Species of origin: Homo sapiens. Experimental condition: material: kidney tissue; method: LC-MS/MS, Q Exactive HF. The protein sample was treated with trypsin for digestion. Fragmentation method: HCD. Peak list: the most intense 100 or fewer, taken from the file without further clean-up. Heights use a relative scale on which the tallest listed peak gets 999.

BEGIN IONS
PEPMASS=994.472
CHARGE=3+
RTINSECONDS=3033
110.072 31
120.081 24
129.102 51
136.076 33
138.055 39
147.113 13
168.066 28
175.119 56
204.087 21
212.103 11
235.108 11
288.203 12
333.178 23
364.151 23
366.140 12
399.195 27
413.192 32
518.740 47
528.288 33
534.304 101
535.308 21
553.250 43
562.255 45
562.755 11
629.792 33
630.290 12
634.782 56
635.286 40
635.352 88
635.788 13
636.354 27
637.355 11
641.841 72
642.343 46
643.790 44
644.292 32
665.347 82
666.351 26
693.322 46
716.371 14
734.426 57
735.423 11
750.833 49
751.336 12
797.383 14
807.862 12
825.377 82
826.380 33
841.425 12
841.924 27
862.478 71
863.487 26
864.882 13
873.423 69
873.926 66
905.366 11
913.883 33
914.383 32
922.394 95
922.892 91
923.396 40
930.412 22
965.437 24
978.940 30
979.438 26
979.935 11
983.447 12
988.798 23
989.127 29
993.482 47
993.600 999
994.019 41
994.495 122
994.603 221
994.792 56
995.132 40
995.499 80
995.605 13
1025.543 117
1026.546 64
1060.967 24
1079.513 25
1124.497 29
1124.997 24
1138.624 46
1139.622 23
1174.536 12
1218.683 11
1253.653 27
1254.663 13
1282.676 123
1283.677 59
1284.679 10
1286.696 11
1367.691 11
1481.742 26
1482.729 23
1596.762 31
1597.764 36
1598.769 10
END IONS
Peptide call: RQATAHC(cam)PNSYVN(deam)NNDIYQVTPVYR
Confidence: firm, 98%
Alternatives: -
Chemical formula: C128H193N39O42S
Monoisotopic mass: 2980.3886 Da
Cleavages seen: 17 of 24
Precursor neutral mass: 2980.394 Da
Peaks accounted for: 110.07 imm(H), 136.08 imm(Y), 175.12 y1, 212.10 PN internal, 333.18 b6^2, 413.19 b7^2, 518.74 b9^2, 528.29 b5, 534.30 y4, 535.31 y4 isotope, 553.25 b10-H2O^2, 562.26 b10^2, 562.76 b10^2 isotope, 634.78 b11-H2O^2, 635.29 b11-H2O^2 isotope, 635.35 y5, 635.79 b11-H2O^2 2nd isotope, 636.35 y5 isotope, 637.36 a6, 643.79 b11^2, 644.29 b11^2 isotope, 665.35 b6, 666.35 b6 isotope, 693.32 b12^2, 734.43 y6, 735.42 y6 isotope, 750.83 b13^2, 751.34 b13^2 isotope, 797.38 a7, 807.86 b14^2, 825.38 b7, 826.38 b7 isotope, 862.48 y7, 863.49 y7 isotope, 864.88 b15^2, 913.88 b16-NH3^2, 914.38 b16-NH3^2 isotope, 922.39 b16^2, 922.89 b16^2 isotope, 923.40 b16^2 2nd isotope, 978.94 b17^2, 979.44 b17^2 isotope, 979.94 b17^2 2nd isotope, 988.80 precursor-NH3^3, 989.13 precursor-NH3^3 isotope, 1025.54 y8, 1026.55 y8 isotope, 1124.50 b19^2, 1125.00 b19^2 isotope, 1138.62 y9, 1139.62 y9 isotope, 1253.65 y10, 1254.66 y10 isotope, 1367.69 y11, 1481.74 y12, 1596.76 y13, 1597.76 y13 isotope, 1598.77 y13 2nd isotope